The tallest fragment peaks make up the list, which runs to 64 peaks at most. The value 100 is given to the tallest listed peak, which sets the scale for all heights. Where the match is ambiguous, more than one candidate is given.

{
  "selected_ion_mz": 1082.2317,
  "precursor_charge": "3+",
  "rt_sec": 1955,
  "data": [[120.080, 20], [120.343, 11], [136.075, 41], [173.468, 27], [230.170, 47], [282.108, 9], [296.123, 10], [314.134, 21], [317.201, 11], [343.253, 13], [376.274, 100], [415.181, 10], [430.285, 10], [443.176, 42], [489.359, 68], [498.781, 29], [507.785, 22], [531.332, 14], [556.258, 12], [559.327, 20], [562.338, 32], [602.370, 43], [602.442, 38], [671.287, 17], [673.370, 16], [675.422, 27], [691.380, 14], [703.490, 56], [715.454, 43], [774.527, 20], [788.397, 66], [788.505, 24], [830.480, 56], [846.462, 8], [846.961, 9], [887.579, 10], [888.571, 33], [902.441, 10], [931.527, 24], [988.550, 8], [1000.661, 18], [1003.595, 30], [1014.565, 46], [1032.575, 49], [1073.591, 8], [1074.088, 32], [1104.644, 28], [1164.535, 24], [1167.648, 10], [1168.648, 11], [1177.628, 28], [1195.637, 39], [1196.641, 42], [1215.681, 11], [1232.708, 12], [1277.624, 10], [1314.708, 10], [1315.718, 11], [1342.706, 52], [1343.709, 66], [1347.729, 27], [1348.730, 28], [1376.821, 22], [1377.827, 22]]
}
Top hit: [TMT6plex]-LTSAIDTTYFPTDEIDQTDNATLLK[TMT6plex] 0.99
Mods: a TMT 6/10/11-plex tag on the N-terminus and a TMT 6/10/11-plex tag on K25 | Precursor mass error: -2.2 ppm | Share of listed intensity explained: 71% | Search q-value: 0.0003 | From protein: non-specific serine/threonine protein kinase (CTHT_0034970, G0S6N1) | Stretches of unproven order: T2-S3, P11-I15
Assignments:
| m/z | ion |
|---|---|
| 120.08 | imm F |
| 136.08 | imm Y |
| 230.17 | whole tag |
| 296.12 | int PTD-H2O |
| 314.13 | int PTD |
| 343.25 | b1 |
| 376.27 | y1 |
| 443.18 | int PTDE |
| 489.36 | y2 |
| 531.33 | b3 |
| 556.26 | int PTDEI |
| 602.37 | b4 |
| 602.44 | y3 |
| 671.29 | int PTDEID |
| 703.49 | y4 |
| 715.45 | b5 |
| 774.53 | y5 |
| 830.48 | b6 |
| 888.57 | y6 |
| 931.53 | b7 |
| 1003.60 | y7 |
| 1014.57 | b8-H2O |
| 1032.58 | b8 |
| 1104.64 | y8 |
| 1167.65 | a9 |
| 1168.65 | a9 isotope |
| 1177.63 | b9-H2O |
| 1195.64 | b9 |
| 1196.64 | b9 isotope |
| 1215.68 | y9-NH3 |
| 1232.71 | y9 |
| 1314.71 | a10 |
| 1315.72 | a10 isotope |
| 1342.71 | b10 |
| 1343.71 | b10 isotope |
| 1347.73 | y10 |
| 1348.73 | y10 isotope |

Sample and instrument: Origin (species): Thermochaetoides thermophila. Sample details: strain: CGMCC 3.17990; material: mycelium; medium: CCM medium; time: 3 days growth; temperature: 30, 50 and 55 °C mixed in one TMT set; fraction: 13. Proteins were proteolysed with trypsin. Fragmentation: HCD; instrument: Q Exactive Plus.